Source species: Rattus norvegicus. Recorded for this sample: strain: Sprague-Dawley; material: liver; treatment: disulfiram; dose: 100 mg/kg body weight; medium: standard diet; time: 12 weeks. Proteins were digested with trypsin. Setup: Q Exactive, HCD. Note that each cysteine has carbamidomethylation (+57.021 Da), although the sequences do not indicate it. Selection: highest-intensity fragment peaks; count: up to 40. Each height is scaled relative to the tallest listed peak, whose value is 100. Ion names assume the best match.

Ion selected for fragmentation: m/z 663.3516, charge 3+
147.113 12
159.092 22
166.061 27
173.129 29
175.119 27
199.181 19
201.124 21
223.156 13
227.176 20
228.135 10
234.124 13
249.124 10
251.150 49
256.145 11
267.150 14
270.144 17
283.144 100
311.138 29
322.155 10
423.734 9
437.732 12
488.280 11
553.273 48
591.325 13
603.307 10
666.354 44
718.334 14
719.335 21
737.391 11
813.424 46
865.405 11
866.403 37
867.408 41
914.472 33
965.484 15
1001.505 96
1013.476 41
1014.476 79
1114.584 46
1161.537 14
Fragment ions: 159.09 (imm. W), 173.13 (internal LS-CO), 175.12 (y1), 201.12 (internal LS), 223.16 (a2), 249.12 (internal TF), 251.15 (b2), 437.73 (b7++), 553.27 (y4), 591.33 (b5), 666.35 (y5), 813.42 (y6), 914.47 (y7), 1001.51 (y8), 1114.58 (y9)
Interpretation: IHKPDPWLSTFLSQYR
Confidence: confident, 99%
Precursor error: +0.7 ppm; Bonds covered: 9 of 15; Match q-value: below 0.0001; Protein: Peroxisomal bifunctional enzyme (Ehhadh, P07896); Protein's organism: Rattus norvegicus; Observed mass: 1987.033 Da